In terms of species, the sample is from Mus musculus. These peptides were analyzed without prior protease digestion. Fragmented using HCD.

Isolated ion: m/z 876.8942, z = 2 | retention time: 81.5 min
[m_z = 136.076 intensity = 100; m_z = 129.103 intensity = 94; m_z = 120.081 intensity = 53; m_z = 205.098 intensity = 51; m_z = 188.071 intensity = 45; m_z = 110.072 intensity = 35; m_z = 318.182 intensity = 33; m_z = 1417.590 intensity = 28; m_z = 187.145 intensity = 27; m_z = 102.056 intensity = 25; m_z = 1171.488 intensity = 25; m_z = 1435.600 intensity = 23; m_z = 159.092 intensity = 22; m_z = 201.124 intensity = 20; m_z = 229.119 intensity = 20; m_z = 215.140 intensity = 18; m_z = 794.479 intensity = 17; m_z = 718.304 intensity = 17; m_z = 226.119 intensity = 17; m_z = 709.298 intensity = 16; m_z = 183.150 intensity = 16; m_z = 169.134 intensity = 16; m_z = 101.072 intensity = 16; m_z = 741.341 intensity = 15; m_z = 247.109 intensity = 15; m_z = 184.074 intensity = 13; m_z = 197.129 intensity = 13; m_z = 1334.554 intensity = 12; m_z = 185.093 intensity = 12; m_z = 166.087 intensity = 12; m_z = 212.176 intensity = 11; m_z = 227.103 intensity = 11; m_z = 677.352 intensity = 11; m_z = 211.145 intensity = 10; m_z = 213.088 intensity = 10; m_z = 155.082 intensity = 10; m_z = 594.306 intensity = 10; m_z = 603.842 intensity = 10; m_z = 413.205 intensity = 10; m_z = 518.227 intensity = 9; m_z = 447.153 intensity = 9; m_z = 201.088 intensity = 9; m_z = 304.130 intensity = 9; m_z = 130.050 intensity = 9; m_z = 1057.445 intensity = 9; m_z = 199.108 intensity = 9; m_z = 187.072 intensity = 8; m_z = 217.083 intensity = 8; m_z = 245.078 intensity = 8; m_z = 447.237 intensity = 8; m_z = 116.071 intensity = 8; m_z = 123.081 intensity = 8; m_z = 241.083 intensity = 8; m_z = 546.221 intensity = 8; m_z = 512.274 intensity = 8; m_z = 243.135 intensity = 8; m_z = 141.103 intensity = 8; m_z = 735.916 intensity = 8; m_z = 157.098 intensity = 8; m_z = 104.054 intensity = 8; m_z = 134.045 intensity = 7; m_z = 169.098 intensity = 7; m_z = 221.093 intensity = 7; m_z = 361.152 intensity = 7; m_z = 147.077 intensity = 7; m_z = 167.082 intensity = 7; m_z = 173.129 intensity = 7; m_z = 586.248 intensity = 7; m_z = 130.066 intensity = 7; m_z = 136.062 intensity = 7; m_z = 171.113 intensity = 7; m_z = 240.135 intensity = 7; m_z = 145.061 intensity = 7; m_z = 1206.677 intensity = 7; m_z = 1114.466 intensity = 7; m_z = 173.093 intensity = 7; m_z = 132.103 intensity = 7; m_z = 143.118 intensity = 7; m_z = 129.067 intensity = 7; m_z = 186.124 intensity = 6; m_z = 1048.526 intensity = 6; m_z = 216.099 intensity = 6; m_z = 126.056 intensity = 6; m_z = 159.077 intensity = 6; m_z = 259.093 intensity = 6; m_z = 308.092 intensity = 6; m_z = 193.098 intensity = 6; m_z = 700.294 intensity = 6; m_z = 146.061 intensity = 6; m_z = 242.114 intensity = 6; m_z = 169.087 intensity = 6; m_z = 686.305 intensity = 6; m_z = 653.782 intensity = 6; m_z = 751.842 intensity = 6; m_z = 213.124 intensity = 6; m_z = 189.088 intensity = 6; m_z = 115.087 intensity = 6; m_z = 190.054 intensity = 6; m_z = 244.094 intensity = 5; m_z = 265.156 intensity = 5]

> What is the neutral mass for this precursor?
Applying (m/z − 1.00728) × 2 yields 1751.774 Da.

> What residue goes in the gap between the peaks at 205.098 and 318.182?
The residue matching the gap of 113.084 is leucine or isoleucine (L/I), residue mass 113.084.

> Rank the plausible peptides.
{"KGNFFM[Oxidation]GGSDGGYTIW": "secure"}

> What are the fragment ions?
104.05 M immonium; 120.08 F immonium; 136.08 Y immonium; 159.09 W immonium; 169.10 b2-NH3; 186.12 b2; 205.10 y1; 318.18 y2; 447.24 b4; 586.25 b12^2; 594.31 b5; 709.30 b14-H2O^2; 718.30 b14^2; 741.34 b6; 1057.45 b10; 1114.47 b11; 1171.49 b12; 1334.55 b13; 1417.59 b14-H2O; 1435.60 b14

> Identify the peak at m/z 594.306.
At m/z 594.306 the ion is b5, which denotes the first 5 residues (KGNFF), charge 1+.